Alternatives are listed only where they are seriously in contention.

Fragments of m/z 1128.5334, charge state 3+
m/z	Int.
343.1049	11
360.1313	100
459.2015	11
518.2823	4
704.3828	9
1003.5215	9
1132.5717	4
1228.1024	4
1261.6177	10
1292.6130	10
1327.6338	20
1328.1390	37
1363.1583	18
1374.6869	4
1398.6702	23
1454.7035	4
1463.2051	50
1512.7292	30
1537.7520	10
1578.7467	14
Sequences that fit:
#1 NNMVEAAAEATEELMNKYLEEGELSVEEIK (0.90)
Modified residues: none
Chemical formula: C143H231N35O55S2
Intensity explained: 93%
Bond coverage: 12 of 29
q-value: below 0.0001
Species: Pseudomonas putida
Precursor neutral mass: 3382.578 Da
Explained peaks:
343.1049 b3-NH3
360.1313 b3
459.2015 b4
518.2823 y4
704.3828 y6
1003.5215 y9
1132.5717 y10
1261.6177 y11
1327.6338 y23^2
1328.1390 y23^2 M+1
1363.1583 y24^2
1374.6869 y12
1398.6702 y25^2
1454.7035 y26-NH3^2
1463.2051 y26^2
1512.7292 y27^2
1537.7520 y13

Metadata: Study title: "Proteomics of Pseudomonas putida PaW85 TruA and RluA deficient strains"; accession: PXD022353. Sample origin: Pseudomonas putida KT2440. Sample conditions: strain: PaW85 (KT2440 isogenic); material: whole cells; genotype: rluA deletion; medium: M9 glucose + casamino acids; time: mid-log phase. Peptides were produced with trypsin as the protease. Instrument used: LTQ Orbitrap XL.